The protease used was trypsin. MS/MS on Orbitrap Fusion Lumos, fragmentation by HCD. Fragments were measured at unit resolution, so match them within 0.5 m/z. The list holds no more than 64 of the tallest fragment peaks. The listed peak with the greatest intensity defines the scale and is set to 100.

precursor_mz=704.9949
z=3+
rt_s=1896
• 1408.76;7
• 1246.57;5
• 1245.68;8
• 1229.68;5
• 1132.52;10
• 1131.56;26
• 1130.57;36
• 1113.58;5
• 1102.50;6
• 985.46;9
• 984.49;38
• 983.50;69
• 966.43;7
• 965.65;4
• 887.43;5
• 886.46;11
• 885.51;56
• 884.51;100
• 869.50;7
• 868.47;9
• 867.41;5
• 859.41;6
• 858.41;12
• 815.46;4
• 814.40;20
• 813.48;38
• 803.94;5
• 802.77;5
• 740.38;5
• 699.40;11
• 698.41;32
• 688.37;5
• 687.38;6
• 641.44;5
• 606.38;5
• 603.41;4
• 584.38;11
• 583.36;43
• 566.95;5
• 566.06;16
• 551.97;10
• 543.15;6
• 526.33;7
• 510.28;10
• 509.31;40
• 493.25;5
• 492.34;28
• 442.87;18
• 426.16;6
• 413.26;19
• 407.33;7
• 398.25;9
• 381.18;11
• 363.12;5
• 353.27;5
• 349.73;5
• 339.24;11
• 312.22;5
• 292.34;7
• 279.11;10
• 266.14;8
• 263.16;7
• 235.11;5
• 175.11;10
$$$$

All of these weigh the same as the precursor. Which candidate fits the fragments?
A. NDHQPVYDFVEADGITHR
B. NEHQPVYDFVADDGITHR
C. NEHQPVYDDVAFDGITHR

B; NEHQPVYDFVADDGITHR. Matches among the b and y ions: 9 for A, 27 for B and 22 for C.

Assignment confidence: high
Peak identities: 175.11: y1, 292.34: y5++, 312.22: y2, 349.73: y6++, 363.12: b3-H2O, 381.18: b3, 407.33: y7++, 413.26: y3, 442.87: y8++, 492.34: y9++ or b8++, 509.31: b4, 510.28: b4 13C, 526.33: y4, 566.06: y10++ or b9++, 583.36: y5, 584.38: y5 13C, 687.38: b6-H2O, 698.41: y6, 699.40: y6 13C, 813.48: y7, 814.40: y7 13C, 868.47: b7, 884.51: y8, 885.51: y8 13C, 983.50: y9 or b8, 1130.57: y10 or b9, 1229.68: b10, 1245.68: y11, 1246.57: y11 13C, 1408.76: y12